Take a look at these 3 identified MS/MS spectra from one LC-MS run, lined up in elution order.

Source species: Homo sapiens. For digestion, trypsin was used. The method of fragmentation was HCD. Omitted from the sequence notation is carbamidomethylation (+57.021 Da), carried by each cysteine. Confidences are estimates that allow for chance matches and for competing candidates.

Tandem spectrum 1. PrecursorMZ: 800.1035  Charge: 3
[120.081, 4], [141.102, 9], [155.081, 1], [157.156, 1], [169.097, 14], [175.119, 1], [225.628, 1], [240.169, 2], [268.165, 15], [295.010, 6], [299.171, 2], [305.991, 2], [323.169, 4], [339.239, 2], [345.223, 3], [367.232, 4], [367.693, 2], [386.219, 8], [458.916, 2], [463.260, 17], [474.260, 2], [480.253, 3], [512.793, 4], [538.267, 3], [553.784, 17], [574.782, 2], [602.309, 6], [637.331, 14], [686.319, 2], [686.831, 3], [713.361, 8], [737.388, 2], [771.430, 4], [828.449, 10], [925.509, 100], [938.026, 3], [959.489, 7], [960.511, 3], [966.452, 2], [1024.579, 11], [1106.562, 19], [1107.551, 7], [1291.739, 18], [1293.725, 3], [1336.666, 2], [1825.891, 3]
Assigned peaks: 120.081 immonium F; 141.102 int. AP-CO; 155.081 int. GP; 169.097 int. AP; 175.119 y1; 268.165 int. PAV; 323.169 int. PPQ; 345.223 y3; 367.232 int. PAVV; 386.219 y7++; 463.260 y9++; 474.260 y4; 512.793 y10++; 771.430 y7; 828.449 y8; 925.509 y9; 1024.579 y10; 1107.551 b11; 1291.739 y13
Candidate: [Acetyl]-VSAPPSGPPQFPAVVPGPSLEVAR (good)
Formula: C110H172N28O32
Taxon: Homo sapiens

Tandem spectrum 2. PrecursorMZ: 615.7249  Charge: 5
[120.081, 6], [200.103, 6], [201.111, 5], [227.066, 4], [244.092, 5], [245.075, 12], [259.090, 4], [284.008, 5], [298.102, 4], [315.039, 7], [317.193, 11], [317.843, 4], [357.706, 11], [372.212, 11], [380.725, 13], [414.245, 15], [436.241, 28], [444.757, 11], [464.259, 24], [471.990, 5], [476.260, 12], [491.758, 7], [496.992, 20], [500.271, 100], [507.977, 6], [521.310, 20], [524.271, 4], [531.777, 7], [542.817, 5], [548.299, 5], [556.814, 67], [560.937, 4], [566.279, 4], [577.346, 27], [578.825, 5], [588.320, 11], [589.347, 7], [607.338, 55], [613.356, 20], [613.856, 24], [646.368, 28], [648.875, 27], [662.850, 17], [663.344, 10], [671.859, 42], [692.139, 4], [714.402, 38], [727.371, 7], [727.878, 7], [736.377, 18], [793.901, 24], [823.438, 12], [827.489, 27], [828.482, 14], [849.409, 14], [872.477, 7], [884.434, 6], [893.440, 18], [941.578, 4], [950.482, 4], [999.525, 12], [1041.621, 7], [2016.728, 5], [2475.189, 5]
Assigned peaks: 120.081 immonium F; 200.103 int. AQ; 227.066 int. DE-H2O; 244.092 int. QD; 245.075 int. DE; 259.090 int. EE; 317.193 y3; 357.706 y6++; 414.245 y7++; 464.259 y4; 476.260 b5-CH4SO; 521.310 y9++; 577.346 y5; 578.825 y10++; 589.347 b6-CH4SO; 607.338 y11++; 646.368 b7-CH4SO; 662.850 y12-H2O++; 663.344 y12-NH3++; 671.859 y12++; 714.402 y6; 727.371 y13-H2O++; 727.878 y13-H2O++ 13C; 736.377 y13++; 793.901 y14++; 827.489 y7; 849.409 y15-NH3++; 884.434 y16-H2O++; 893.440 y16++; 1041.621 y9
Candidate: AHM[Oxidation]LALGPQQLLAQDEEGDTLLHLFAAR (good)
Formula: C135H216N38O42S
Taxon: Homo sapiens

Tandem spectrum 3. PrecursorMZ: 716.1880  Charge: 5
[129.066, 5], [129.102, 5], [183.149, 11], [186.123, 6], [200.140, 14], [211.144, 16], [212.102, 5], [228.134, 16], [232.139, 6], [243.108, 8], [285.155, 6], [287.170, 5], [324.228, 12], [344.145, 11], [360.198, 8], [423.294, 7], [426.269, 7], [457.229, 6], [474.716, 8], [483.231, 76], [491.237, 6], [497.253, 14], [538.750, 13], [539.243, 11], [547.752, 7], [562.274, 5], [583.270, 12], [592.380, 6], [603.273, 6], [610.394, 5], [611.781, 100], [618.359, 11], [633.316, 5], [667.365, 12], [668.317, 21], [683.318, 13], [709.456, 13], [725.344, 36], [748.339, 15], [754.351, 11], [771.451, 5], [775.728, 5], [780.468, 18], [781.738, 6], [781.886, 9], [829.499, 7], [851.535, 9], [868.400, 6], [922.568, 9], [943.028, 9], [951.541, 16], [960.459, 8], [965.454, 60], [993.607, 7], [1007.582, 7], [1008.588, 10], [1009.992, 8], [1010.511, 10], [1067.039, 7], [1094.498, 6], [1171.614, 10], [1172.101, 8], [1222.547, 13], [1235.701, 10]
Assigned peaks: 129.066 int. GA; 183.149 int. PL-CO; 186.123 b2; 200.140 int. LN-CO; 211.144 int. PL; 212.102 int. PN; 228.134 int. LN; 232.139 y2; 243.108 int. NQ; 285.155 int. NLG; 287.170 b3; 324.228 int. PLL; 344.145 int. VED; 360.198 y3; 423.294 int. PLLV; 426.269 b9++; 457.229 int. IVED; 474.716 y9-NH3++; 483.231 y9++; 497.253 y4; 538.750 y10-H2O++; 539.243 y10-NH3++; 547.752 y10++; 583.270 y11++; 592.380 b6-H2O; 603.273 y12-NH3++; 610.394 b6; 611.781 y12++; 618.359 b13++; 667.365 int. PLIVED; 668.317 y13++; 683.318 y6; 709.456 b7; 725.344 y14++; 754.351 y7; 771.451 b16-NH3++; 781.886 y15++; 829.499 b17++; 851.535 b9; 868.400 y8; 922.568 b10; 943.028 b19-NH3++; 951.541 b19++; 960.459 y18++; 965.454 y9; 993.607 b11; 1009.992 y19++; 1094.498 y10; 1171.614 y22++; 1222.547 y12; 1235.701 b13
Candidate: GKTPLLVAAAANQPLIVEDLLNLGAEPNAADHQGR (firm)
Formula: C156H258N46O50
Taxon: Homo sapiens